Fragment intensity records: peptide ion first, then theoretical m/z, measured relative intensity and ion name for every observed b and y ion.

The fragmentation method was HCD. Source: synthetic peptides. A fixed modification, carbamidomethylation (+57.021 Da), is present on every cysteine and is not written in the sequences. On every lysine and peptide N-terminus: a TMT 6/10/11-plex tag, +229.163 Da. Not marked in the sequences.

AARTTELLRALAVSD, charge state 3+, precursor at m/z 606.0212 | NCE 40
mass_to_charge:134.045; h:3621; id:y1 / mass_to_charge:221.077; h:10000; id:y2 / mass_to_charge:264.676; h:3103; id:b3 2+ / mass_to_charge:301.207; h:2241; id:b1 /
mass_to_charge:372.244; h:1379; id:b2 / mass_to_charge:430.245; h:2932; id:b6 2+ / mass_to_charge:486.787; h:2932; id:b7 2+ / mass_to_charge:543.329; h:1897; id:b8 2+ /
mass_to_charge:621.380; h:862; id:b9 2+ / mass_to_charge:656.899; h:1035; id:b10 2+ / mass_to_charge:713.441; h:2069; id:b11 2+ / mass_to_charge:748.959; h:3447; id:b12 2+ /
mass_to_charge:798.493; h:1035; id:b13 2+ / mass_to_charge:844.489; h:1207; id:y8 / mass_to_charge:957.573; h:1552; id:y9 / mass_to_charge:1086.615; h:690; id:y10 /
mass_to_charge:1187.663; h:862; id:y11 / mass_to_charge:1288.711; h:517; id:y12

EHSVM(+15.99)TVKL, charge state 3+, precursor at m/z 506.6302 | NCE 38
mass_to_charge:132.102; h:300; id:y1 / mass_to_charge:248.639; h:4099; id:b2 2+ / mass_to_charge:292.156; h:7402; id:b3 2+ / mass_to_charge:341.690; h:2800; id:b4 2+ /
mass_to_charge:359.213; h:2300; id:b1 / mass_to_charge:415.207; h:4199; id:b5 2+ / mass_to_charge:465.731; h:400; id:b6 2+ / mass_to_charge:489.360; h:10000; id:y2 /
mass_to_charge:496.272; h:4900; id:b2 / mass_to_charge:583.304; h:5898; id:b3 / mass_to_charge:588.428; h:4099; id:y3 / mass_to_charge:682.372; h:2100; id:b4 /
mass_to_charge:689.476; h:4600; id:y4 / mass_to_charge:829.408; h:100; id:b5 / mass_to_charge:836.511; h:900; id:y5

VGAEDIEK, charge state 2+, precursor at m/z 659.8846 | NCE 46
mass_to_charge:329.239; h:4600; id:b1 / mass_to_charge:376.276; h:5601; id:y1 / mass_to_charge:386.260; h:3899; id:b2 / mass_to_charge:457.297; h:2500; id:b3 /
mass_to_charge:505.318; h:3101; id:y2 / mass_to_charge:586.340; h:1899; id:b4 / mass_to_charge:618.402; h:3301; id:y3 / mass_to_charge:701.367; h:10000; id:b5 /
mass_to_charge:733.429; h:1100; id:y4 / mass_to_charge:814.451; h:900; id:b6 / mass_to_charge:862.472; h:300; id:y5 / mass_to_charge:933.509; h:400; id:y6 /
mass_to_charge:943.493; h:600; id:b7 / mass_to_charge:990.531; h:1200; id:y7

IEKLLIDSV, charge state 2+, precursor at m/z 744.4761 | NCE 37
mass_to_charge:205.118; h:400; id:y2 / mass_to_charge:343.254; h:1100; id:b1 / mass_to_charge:471.823; h:3899; id:b4 2+ / mass_to_charge:528.365; h:7002; id:b5 2+ /
mass_to_charge:584.907; h:2700; id:b6 2+ / mass_to_charge:642.421; h:10000; id:b7 2+ / mass_to_charge:685.937; h:1200; id:b8 2+ / mass_to_charge:829.555; h:300; id:b3 /
mass_to_charge:942.639; h:300; id:b4 / mass_to_charge:1016.655; h:300; id:y7 / mass_to_charge:1055.723; h:300; id:b5 / mass_to_charge:1145.698; h:400; id:y8

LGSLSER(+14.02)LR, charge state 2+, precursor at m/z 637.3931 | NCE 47
mass_to_charge:175.119; h:10000; id:y1 / mass_to_charge:288.203; h:3201; id:y2 / mass_to_charge:343.254; h:6299; id:b1 / mass_to_charge:394.243; h:1200; id:y6 2+ /
mass_to_charge:400.276; h:3401; id:b2 / mass_to_charge:458.320; h:800; id:y3 / mass_to_charge:487.308; h:6401; id:b3 / mass_to_charge:493.795; h:900; id:b7 2+ /
mass_to_charge:600.392; h:4199; id:b4 / mass_to_charge:687.424; h:4299; id:b5 / mass_to_charge:816.466; h:2900; id:b6 / mass_to_charge:931.532; h:1100; id:y8

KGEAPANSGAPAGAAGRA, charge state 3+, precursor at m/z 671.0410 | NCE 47
mass_to_charge:246.156; h:300; id:y2 / mass_to_charge:287.159; h:100; id:y7 2+ / mass_to_charge:294.218; h:400; id:b1 2+ / mass_to_charge:303.178; h:700; id:y3 /
mass_to_charge:322.728; h:800; id:b2 2+ / mass_to_charge:335.685; h:300; id:y8 2+ / mass_to_charge:371.204; h:100; id:y9 2+ / mass_to_charge:374.215; h:900; id:y4 /
mass_to_charge:387.250; h:10000; id:b3 2+ / mass_to_charge:422.768; h:4399; id:b4 2+ / mass_to_charge:443.230; h:200; id:y11 2+ / mass_to_charge:445.252; h:500; id:y5 /
mass_to_charge:471.295; h:2500; id:b5 2+ / mass_to_charge:502.273; h:3501; id:y6 / mass_to_charge:506.813; h:2300; id:b6 2+ / mass_to_charge:563.835; h:3301; id:b7 2+ /
mass_to_charge:573.310; h:2900; id:y7 / mass_to_charge:587.428; h:1200; id:b1 / mass_to_charge:607.351; h:900; id:b8 2+ / mass_to_charge:635.861; h:1500; id:b9 2+ /
mass_to_charge:644.450; h:700; id:b2 / mass_to_charge:670.363; h:5298; id:y8 / mass_to_charge:671.380; h:2200; id:b10 2+ / mass_to_charge:741.400; h:700; id:y9 /
mass_to_charge:773.492; h:3000; id:b3 / mass_to_charge:798.422; h:1300; id:y10 / mass_to_charge:844.529; h:1400; id:b4 / mass_to_charge:885.454; h:800; id:y11 /
mass_to_charge:941.582; h:100; id:b5 / mass_to_charge:999.497; h:700; id:y12 / mass_to_charge:1012.619; h:200; id:b6 / mass_to_charge:1070.534; h:500; id:y13 /
mass_to_charge:1126.662; h:200; id:b7 / mass_to_charge:1167.587; h:800; id:y14 / mass_to_charge:1238.624; h:200; id:y15 / mass_to_charge:1424.688; h:100; id:y17

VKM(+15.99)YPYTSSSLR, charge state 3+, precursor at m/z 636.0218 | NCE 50
mass_to_charge:175.119; h:10000; id:y1 / mass_to_charge:288.203; h:1200; id:y2 / mass_to_charge:329.239; h:4500; id:b1 / mass_to_charge:343.752; h:4199; id:b2 2+ /
mass_to_charge:375.235; h:1200; id:y3 / mass_to_charge:417.270; h:1000; id:b3 2+ / mass_to_charge:462.267; h:1500; id:y4 / mass_to_charge:498.801; h:400; id:b4 2+ /
mass_to_charge:549.299; h:3601; id:y5 / mass_to_charge:650.347; h:1200; id:y6 / mass_to_charge:686.497; h:1100; id:b2 / mass_to_charge:813.410; h:1000; id:y7 /
mass_to_charge:910.463; h:1899; id:y8 / mass_to_charge:1073.526; h:700; id:y9

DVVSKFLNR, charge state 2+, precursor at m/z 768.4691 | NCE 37
mass_to_charge:175.119; h:6890; id:y1 / mass_to_charge:289.162; h:1333; id:y2 / mass_to_charge:345.197; h:10000; id:b1 / mass_to_charge:402.246; h:1111; id:y3 /
mass_to_charge:444.266; h:5332; id:b2 / mass_to_charge:494.316; h:889; id:b5 2+ / mass_to_charge:497.306; h:889; id:y6 2+ / mass_to_charge:543.334; h:3777; id:b3 /
mass_to_charge:546.840; h:444; id:y7 2+ / mass_to_charge:549.314; h:1555; id:y4 / mass_to_charge:567.850; h:2444; id:b6 2+ / mass_to_charge:596.374; h:10000; id:y8 2+ /
mass_to_charge:624.392; h:1777; id:b7 2+ / mass_to_charge:630.366; h:1333; id:b4 / mass_to_charge:681.413; h:3333; id:b8 2+ / mass_to_charge:906.572; h:1555; id:y5 /
mass_to_charge:987.624; h:1555; id:b5 / mass_to_charge:993.604; h:3555; id:y6 / mass_to_charge:1092.673; h:4666; id:y7 / mass_to_charge:1134.692; h:1333; id:b6 /
mass_to_charge:1191.741; h:7109; id:y8 / mass_to_charge:1247.776; h:1111; id:b7 / mass_to_charge:1361.819; h:7998; id:b8